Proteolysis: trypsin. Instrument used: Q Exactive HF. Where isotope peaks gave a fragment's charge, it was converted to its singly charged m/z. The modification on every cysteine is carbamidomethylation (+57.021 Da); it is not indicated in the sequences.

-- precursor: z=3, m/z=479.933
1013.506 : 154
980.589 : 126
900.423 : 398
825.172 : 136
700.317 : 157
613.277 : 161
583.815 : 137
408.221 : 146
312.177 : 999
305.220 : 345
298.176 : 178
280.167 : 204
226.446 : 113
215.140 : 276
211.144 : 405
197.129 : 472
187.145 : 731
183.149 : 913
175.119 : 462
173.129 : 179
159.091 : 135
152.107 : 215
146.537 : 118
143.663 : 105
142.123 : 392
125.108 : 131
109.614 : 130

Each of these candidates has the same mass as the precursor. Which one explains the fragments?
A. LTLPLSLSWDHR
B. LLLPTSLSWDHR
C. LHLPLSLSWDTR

(A)

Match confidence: high
Peak identities: 159.091 -> immonium W; 175.119 -> y1; 183.149 -> int LP-CO; 187.145 -> a2; 197.129 -> b2-H2O; 211.144 -> int LP; 215.140 -> b2; 280.167 -> int PLS-H2O; 298.176 -> int PLS; 312.177 -> y2; 613.277 -> y4; 700.317 -> y5; 900.423 -> y7; 1013.506 -> y8